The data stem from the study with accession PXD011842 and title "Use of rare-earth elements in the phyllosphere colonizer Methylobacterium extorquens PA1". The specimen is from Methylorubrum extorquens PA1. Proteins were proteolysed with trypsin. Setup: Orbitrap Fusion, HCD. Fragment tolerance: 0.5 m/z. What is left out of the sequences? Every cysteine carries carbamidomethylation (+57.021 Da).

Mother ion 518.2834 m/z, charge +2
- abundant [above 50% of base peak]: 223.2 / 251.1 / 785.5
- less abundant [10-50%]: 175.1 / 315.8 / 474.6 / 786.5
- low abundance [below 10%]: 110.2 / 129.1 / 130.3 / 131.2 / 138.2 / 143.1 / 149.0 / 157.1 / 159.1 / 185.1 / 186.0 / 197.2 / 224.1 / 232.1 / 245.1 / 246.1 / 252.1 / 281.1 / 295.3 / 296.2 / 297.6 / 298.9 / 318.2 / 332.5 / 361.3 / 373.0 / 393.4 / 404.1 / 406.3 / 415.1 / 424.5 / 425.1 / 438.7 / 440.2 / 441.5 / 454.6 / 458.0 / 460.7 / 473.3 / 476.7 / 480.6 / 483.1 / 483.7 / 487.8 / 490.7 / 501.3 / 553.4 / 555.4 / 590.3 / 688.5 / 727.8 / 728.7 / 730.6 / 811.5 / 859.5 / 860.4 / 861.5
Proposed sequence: HLPVVEEGR (confidence 99%)
Mods: none | Formula: C45H74N14O14 | Monoisotopic mass: 1034.5509 Da | Error: +1.3 ppm | Intensity explained: 49% | Backbone bonds with an ion: 5 of 8 | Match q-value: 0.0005 | Observed mass: 1034.552 Da
Peak assignments:
y1-18: 157.1
y1: 175.1
a2: 223.2
y2: 232.1
b2: 251.1
y3: 361.3
y6: 688.5
y7: 785.5